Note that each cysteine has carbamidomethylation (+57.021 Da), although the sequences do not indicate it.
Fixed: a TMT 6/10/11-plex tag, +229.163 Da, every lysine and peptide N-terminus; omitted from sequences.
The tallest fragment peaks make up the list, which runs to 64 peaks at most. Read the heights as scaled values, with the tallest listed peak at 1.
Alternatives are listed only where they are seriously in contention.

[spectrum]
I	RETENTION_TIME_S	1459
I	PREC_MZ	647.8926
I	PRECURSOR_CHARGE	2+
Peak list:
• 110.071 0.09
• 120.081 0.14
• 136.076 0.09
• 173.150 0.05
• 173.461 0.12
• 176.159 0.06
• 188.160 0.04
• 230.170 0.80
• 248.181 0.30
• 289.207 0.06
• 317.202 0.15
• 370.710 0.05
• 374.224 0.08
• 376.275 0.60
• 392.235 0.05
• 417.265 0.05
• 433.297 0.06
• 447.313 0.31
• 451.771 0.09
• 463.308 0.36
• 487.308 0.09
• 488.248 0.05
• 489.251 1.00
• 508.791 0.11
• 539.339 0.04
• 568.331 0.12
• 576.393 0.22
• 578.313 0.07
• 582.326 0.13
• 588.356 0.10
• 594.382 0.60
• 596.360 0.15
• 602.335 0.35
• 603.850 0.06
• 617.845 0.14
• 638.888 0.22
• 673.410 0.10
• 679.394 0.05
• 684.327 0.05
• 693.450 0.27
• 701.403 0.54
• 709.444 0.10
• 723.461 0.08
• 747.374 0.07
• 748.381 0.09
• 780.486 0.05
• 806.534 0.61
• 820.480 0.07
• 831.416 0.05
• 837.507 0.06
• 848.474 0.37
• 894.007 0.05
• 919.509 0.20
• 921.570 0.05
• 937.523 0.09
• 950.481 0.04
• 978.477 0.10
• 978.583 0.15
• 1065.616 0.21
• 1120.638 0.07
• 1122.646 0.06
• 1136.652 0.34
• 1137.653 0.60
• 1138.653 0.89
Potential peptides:
- SGDLVFAK: very high, 99%
Mods: only the fixed ones
Molecular formula: C54[13C]8H101N11[15N]2O16
Calculated mass: 1293.7698 Da
Precursor error: +0.6 ppm
Bonds covered: 7 of 7
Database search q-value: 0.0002
From protein: Hepatoma-derived growth factor-like protein 1 (HDGFL1, Q5TGJ6)
Location: 11-18
Taxon: Homo sapiens
Measured neutral mass: 1293.771 Da
Order taken from the database: none
Fragment ions:
m/z 120.081: imm F
m/z 230.170: intact tag
m/z 289.207: a1
m/z 317.202: b1
m/z 374.224: b2
m/z 376.275: y1
m/z 447.313: y2
m/z 489.251: b3
m/z 594.382: y3
m/z 602.335: b4
m/z 638.888: parent-H2O²⁺
m/z 673.410: a5
m/z 693.450: y4
m/z 701.403: b5
m/z 806.534: y5
m/z 820.480: a6
m/z 848.474: b6
m/z 919.509: b7
m/z 978.583: y7

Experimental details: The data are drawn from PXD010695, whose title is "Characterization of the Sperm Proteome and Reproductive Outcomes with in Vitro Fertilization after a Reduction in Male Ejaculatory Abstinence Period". The biological material was derived from Homo sapiens. Recorded for this sample: material: sperm from semen; clinical group: normal. Enzymatic digestion was performed using trypsin. MS instrument: Orbitrap Fusion | fragmentation: HCD.